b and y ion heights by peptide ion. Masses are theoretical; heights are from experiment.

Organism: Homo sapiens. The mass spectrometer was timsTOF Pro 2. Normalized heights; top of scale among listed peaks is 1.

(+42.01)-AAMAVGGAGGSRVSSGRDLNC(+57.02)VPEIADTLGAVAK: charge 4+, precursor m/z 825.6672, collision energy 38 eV
<peaks>
316.133 = 0.71 b3
387.170 = 0.47 b4
445.277 = 0.38 y5
486.238 = 0.52 b5
514.751 = 0.50 b12^2
543.260 = 0.23 b6
544.303 = 0.33 y11^2
558.361 = 0.20 y6
564.285 = 0.33 b13^2
592.830 = 0.30 y12^2
600.281 = 0.50 b7
659.409 = 0.41 y7
722.379 = 0.40 y14^2
757.878 = 0.32 b17^2
774.436 = 0.35 y8
845.473 = 0.35 y9
928.955 = 0.41 b20^2
958.557 = 0.04 y10
1008.971 = 0.42 b21^2
1058.505 = 1.00 b22^2
1171.552 = 0.36 b24^2
1184.652 = 0.54 y12
1283.721 = 0.36 y13
</peaks>

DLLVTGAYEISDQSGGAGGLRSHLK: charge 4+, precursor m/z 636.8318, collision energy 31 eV
<peaks>
199.132 = 0.02 y3^2
229.118 = 0.22 b2
342.202 = 0.48 b3
434.262 = 0.04 y8^2
441.271 = 0.25 b4
484.288 = 0.23 y4
498.291 = 0.24 y10^2
526.802 = 0.28 y11^2
542.318 = 0.19 b5
570.318 = 0.33 y12^2
634.347 = 0.62 y13^2
670.377 = 0.25 b7
691.860 = 0.21 y14^2
735.376 = 1.00 y15^2
753.473 = 0.10 y6
791.918 = 0.25 y16^2
810.494 = 0.25 y7
833.440 = 0.17 b8
856.440 = 0.25 y17^2
867.516 = 0.12 y8
937.971 = 0.23 y18^2
962.483 = 0.25 b9
973.490 = 0.16 y19^2
995.574 = 0.06 y10
1002.001 = 0.18 y20^2
1052.525 = 0.16 y21^2
1052.596 = 0.18 y11
1075.567 = 0.02 b10
1162.599 = 0.15 b11
</peaks>

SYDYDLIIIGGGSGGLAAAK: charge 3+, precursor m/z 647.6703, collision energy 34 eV
<peaks>
360.224 = 0.26 y4
473.308 = 0.15 y5
587.351 = 0.22 y7
644.220 = 0.16 b5
731.405 = 0.23 y9
757.304 = 0.23 b6
788.426 = 0.36 y10
788.441 = 0.18 y17^2
845.448 = 1.00 y11
870.388 = 0.13 b7
958.532 = 0.21 y12
983.472 = 0.14 b8
1071.616 = 0.14 y13
</peaks>

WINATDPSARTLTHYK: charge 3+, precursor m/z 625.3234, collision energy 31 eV
<peaks>
300.171 = 0.42 b2
310.176 = 0.21 y2
414.214 = 0.08 b3
447.235 = 0.09 y3
485.251 = 0.13 b4
548.283 = 0.16 y4
586.298 = 0.09 b5
587.322 = 1.00 y10^2
644.836 = 0.08 y11^2
663.844 = 0.32 b12^2
695.360 = 0.17 y12^2
701.325 = 0.02 b6
730.878 = 0.70 y13^2
787.900 = 0.97 y14^2
844.442 = 0.27 y15^2
864.429 = 0.16 b15^2
918.516 = 0.10 y7
1173.637 = 0.12 y10
1288.664 = 0.11 y11
1389.712 = 0.14 y12
</peaks>

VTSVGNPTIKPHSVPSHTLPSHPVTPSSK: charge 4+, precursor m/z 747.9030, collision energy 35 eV
<peaks>
387.224 = 0.62 b4
519.277 = 0.34 y5
694.370 = 0.07 y13^2
715.398 = 1.00 y7
1036.542 = 0.97 y10
1060.566 = 0.25 y20^2
1186.130 = 0.76 b23^2
</peaks>

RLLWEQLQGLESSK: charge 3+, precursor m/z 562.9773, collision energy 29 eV
<peaks>
270.192 = 0.25 b2
321.177 = 0.22 y3
349.703 = 0.30 b5^2
383.277 = 0.43 b3
413.732 = 0.21 b6^2
431.237 = 0.22 y8^2
450.219 = 0.30 y4
470.274 = 0.26 b7^2
495.267 = 0.23 y9^2
559.788 = 0.19 y10^2
562.814 = 0.53 b9^2
563.304 = 0.32 y5
569.356 = 0.53 b4
620.325 = 1.00 y6
698.398 = 0.38 b5
748.384 = 0.34 y7
826.457 = 0.61 b6
861.468 = 0.50 y8
939.541 = 0.27 b7
989.526 = 0.16 y9
1067.600 = 0.13 b8
1124.621 = 0.21 b9
</peaks>

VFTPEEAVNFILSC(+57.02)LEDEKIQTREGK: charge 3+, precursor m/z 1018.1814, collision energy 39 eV
<peaks>
247.144 = 0.42 b2
348.192 = 1.00 b3
544.807 = 0.29 y9^2
574.287 = 0.35 b5
590.326 = 0.49 y5
873.435 = 0.39 b8
903.457 = 0.66 y15^2
1090.554 = 0.54 y18^2
1168.080 = 0.66 b20^2
1175.607 = 0.33 y20^2
1240.129 = 0.42 y21^2
1353.176 = 0.38 y23^2
1403.700 = 0.48 y24^2
</peaks>